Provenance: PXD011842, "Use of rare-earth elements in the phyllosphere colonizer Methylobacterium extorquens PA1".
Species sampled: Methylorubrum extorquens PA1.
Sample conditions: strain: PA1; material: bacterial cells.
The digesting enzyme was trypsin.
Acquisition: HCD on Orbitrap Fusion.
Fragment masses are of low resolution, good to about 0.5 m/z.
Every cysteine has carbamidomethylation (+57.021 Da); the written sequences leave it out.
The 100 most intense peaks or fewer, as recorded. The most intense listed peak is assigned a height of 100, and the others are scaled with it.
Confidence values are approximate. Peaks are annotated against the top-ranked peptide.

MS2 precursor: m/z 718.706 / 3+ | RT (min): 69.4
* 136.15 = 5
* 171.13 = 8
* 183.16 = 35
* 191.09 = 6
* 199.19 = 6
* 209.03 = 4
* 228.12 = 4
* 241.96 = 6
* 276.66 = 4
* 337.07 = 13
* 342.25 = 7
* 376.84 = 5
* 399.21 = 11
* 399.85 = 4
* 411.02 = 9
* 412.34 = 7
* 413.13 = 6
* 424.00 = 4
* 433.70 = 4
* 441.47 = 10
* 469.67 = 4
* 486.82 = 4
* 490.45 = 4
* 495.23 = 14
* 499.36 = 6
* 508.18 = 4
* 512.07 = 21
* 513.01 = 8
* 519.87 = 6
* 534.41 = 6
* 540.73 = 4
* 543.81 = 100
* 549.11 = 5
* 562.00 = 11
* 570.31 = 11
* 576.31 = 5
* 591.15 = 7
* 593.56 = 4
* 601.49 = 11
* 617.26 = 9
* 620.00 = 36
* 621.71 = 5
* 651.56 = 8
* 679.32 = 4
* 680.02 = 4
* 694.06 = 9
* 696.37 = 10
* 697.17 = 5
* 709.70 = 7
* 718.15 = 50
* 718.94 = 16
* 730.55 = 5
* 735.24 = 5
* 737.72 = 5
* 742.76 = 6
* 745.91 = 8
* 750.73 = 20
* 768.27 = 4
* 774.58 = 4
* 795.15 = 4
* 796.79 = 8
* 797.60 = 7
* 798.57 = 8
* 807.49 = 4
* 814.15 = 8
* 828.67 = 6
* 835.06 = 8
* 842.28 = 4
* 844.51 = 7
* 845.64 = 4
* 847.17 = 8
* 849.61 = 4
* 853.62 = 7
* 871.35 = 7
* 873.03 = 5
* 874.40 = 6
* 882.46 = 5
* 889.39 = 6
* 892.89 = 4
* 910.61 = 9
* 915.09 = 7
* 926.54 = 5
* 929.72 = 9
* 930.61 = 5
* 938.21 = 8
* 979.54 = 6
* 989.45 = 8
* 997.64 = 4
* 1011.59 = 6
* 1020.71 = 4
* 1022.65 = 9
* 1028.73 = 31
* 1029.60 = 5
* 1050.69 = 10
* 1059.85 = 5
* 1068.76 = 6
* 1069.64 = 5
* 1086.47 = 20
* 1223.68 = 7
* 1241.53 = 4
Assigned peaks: 989.45 [y9], 495.23 [y9++], 1086.47 [y10], 543.81 [y10++], 849.61 [y16++], 209.03 [b2], 570.31 [b5], 399.21 [b7++], 910.61 [b8], 997.64 [b9], 1068.76 [b10], 874.40 [y8-H2O], 191.09 [b2-H2O], 979.54 [b9-H2O], 1050.69 [b10-H2O], 694.06 [b14-H2O++], 1069.64 [b10 M+1]
Proposed sequence: AHFTLLNISAPPAAVAEM[+15.9949]ER (confident)
Modifications: oxidation on M18
Elemental formula: C95H152N26O29S
Backbone bonds with an ion: 8 of 19
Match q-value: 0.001
Species: Methylorubrum extorquens
Precursor neutral mass: 2153.096 Da